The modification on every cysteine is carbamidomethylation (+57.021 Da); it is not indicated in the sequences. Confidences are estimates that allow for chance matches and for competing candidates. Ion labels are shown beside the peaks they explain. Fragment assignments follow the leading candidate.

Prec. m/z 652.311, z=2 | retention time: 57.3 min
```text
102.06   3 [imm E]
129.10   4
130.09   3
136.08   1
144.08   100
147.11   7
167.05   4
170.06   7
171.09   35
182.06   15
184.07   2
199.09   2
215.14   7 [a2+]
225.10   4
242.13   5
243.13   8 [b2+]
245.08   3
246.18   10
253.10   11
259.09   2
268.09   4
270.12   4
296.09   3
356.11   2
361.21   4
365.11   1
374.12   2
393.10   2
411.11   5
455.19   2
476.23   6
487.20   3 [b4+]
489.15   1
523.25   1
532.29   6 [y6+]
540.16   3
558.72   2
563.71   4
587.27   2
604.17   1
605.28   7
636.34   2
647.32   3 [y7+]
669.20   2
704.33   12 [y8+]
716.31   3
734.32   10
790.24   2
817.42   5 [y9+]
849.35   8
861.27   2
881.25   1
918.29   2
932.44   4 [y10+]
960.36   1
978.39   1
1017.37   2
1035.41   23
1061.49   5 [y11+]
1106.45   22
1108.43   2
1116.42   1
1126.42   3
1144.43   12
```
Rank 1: LEEDLGDGTAAGR - 0.90
PTMs: none
Monoisotopic mass: 1302.6052 Da
Intensity explained: 13%
Bond coverage: 6 of 12
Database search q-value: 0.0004
From protein: Poly(rC) binding protein 4 (PCBP4, A0A8V1AEW8)
Protein's organism: Gallus gallus
Residues the ladder does not order: L1-E2, G8-R13

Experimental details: Conditions of this sample: organism: Gallus gallus; fraction: high-pH fraction 7. For digestion, trypsin was used. Fragment spectra were generated by HCD and measured on Q Exactive.